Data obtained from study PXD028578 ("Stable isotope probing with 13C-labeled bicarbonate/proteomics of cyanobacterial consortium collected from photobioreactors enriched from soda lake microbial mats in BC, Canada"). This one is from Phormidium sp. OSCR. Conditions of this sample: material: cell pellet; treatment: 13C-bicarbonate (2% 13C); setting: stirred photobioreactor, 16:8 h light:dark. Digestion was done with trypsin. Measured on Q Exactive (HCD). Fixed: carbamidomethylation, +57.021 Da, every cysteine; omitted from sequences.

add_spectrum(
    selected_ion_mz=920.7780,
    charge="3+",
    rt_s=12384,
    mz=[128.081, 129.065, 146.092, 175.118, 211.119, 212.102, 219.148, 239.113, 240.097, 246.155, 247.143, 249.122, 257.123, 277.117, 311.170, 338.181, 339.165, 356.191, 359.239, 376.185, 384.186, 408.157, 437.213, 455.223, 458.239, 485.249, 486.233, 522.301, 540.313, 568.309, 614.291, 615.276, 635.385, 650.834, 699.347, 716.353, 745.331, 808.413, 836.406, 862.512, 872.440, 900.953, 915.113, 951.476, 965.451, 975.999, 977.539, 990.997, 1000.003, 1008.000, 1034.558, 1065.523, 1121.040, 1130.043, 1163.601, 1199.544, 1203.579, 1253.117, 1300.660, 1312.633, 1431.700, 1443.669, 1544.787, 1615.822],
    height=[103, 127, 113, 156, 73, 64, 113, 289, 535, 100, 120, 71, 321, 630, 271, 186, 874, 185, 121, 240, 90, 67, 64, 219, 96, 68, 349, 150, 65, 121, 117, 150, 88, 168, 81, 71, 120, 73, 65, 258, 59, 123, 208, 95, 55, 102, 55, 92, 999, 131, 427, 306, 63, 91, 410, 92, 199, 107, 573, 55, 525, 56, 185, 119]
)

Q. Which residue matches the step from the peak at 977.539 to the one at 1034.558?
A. Spacing 57.019 -> glycine (G), residue mass 57.021.

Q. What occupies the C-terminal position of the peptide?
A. Arginine [R].

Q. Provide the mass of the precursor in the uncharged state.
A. Applying (m/z − 1.00728) × 3 yields 2759.312 Da.

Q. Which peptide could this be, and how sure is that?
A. (pyro)-QQVFEM(ox)PTGGAAIMHEGDNLLYLAR, probability 99%

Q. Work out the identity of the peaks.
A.
129.065 internal GA
175.118 y1
212.102 a2
219.148 internal VF-CO
240.097 b2
246.155 y2
247.143 internal VF
249.122 internal FE-CO
257.123 internal GGAA
277.117 internal FE
311.170 a3
339.165 b3
359.239 y3
376.185 internal VFE
384.186 internal PTGGA
455.223 internal PTGGAA
458.239 a4
486.233 b4
522.301 y4
615.276 b5
635.385 y5
650.834 y11++
716.353 y12++
808.413 y14++
862.512 y7
872.440 y16++
900.953 y17++
951.476 y18++
977.539 y8
990.997 y19-H2O++
1000.003 y19++
1034.558 y9
1163.601 y10
1300.660 y11
1431.700 y12
1544.787 y13
1615.822 y14

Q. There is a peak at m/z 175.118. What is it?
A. m/z 175.118 is identified as y1, representing the last residue (R), charge 1+.

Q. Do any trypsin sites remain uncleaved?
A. Zero missed sites.

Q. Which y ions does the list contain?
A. y1, y2, y3, y4, y5, y7, y8, y9, y10, y11, y12, y13, y14, y16, y17, y18 and y19.

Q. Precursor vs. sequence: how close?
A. The expected m/z is 920.7755, making the error +2.7 ppm.